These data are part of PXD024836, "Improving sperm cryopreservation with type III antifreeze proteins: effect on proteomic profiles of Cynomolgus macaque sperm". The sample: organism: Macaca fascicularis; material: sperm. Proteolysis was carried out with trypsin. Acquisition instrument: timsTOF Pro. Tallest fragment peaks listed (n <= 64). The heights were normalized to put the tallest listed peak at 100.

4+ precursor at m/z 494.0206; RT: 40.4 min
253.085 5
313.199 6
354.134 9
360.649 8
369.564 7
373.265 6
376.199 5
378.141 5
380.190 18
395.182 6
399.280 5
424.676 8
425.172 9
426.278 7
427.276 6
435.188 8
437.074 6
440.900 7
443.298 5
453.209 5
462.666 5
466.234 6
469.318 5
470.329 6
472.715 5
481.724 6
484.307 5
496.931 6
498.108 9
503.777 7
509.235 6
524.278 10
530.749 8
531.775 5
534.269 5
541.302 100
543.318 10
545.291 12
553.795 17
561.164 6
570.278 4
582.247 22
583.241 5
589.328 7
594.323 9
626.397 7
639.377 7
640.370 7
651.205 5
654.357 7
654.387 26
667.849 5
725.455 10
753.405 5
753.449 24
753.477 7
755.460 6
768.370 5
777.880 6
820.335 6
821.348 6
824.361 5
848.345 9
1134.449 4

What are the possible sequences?
RVGIDLVHDTVEHELIK
Probability: 99%

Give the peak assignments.
| m/z | ion |
|---|---|
| 376.199 | y6-NH3++ |
| 380.190 | HEL internal |
| 426.278 | b4 |
| 484.307 | y4-H2O |
| 524.278 | b5-NH3 |
| 534.269 | b14+++ |
| 541.302 | b5 |
| 553.795 | b10++ |
| 594.323 | b11-H2O++ |
| 639.377 | y5 |
| 654.387 | b6 |
| 667.849 | b12++ |
| 725.455 | a7 |
| 753.449 | b7 |

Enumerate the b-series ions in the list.
b4, b5, b6, b7, b10, b12 and b14.

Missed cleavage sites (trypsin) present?
1 in total, after R1.

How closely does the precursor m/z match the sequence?
With a calculated m/z of 494.0258, the error comes to -10.6 ppm.

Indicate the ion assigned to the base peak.
The peak at m/z 541.302 is the ion b5, which here means the first 5 residues (RVGID), charge 1+.